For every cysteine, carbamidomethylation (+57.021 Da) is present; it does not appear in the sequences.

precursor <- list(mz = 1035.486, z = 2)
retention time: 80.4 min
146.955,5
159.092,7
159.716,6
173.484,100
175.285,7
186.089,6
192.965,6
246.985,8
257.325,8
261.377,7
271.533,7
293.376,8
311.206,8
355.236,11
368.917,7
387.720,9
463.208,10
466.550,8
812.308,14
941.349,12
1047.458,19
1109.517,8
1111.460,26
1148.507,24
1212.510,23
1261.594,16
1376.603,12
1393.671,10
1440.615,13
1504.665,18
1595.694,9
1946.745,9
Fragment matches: y3+ +QCR (463.208), y6+ +SM[Oxidation]D (812.308), y7+ +E (941.349), y9+ +GI (1111.460), y10+ +T (1212.510), y12+ +DL (1440.615), b3+ +LLQ (355.236), y9-CH4SO+ (1047.458), y10-CH4SO+ (1148.507), y11-CH4SO+ (1261.594)
Match: LLQFQDLTGIESM[Oxidation]DQCR
Conf.: highly likely
Formula: C86H140N24O31S2 | Theoretical neutral mass: 2068.9558 Da | Share of listed intensity explained: 38% | Bond coverage: 7 of 16 | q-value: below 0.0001 | Protein match: FAS-associated factor 2 (FAF2, Q96CS3) | Protein positions: 17-33 | Order not fixed by the main ion series: L1-Q3, F4-Q5, D6-L7, G9-I10, S12-D14, Q15-R17

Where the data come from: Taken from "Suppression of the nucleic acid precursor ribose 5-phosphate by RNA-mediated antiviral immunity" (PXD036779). Source organism: Homo sapiens. Sample details: strain: HEK293 (PKR suppressed); material: cells; time: 48 h after transfection; extract: GFP-Trap pull-down, tryptic digest. Peptides were generated by digestion with trypsin. Measured on Orbitrap Fusion.